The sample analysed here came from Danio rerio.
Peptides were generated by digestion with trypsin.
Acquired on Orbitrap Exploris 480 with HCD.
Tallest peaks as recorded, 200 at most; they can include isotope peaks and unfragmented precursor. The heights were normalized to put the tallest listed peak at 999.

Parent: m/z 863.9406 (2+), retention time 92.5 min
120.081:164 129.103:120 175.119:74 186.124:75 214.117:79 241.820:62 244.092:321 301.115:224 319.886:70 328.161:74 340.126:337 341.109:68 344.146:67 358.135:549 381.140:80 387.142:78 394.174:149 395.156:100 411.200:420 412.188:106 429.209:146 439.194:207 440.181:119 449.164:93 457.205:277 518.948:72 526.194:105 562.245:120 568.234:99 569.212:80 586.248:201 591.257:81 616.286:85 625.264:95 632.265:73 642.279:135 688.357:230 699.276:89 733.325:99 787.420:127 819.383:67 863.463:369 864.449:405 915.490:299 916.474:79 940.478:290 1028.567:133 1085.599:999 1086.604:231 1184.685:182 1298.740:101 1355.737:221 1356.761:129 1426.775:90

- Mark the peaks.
  175.119 y1, 301.115 b3, 328.161 internal-GNVG, 526.194 b6-NH3, 625.264 b7-NH3, 642.279 b7, 688.357 y6, 787.420 y7, 915.490 y8, 1028.567 y9, 1085.599 y10, 1086.604 y10 iso1, 1184.685 y11, 1355.737 y13, 1426.775 y14

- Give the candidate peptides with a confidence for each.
  1. DGQAGNVGLQVGDEIVR (almost certain, 99%)

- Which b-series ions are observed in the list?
  b3 and b7.

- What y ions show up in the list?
  y1, y6, y7, y8, y9, y10, y11, y13 and y14.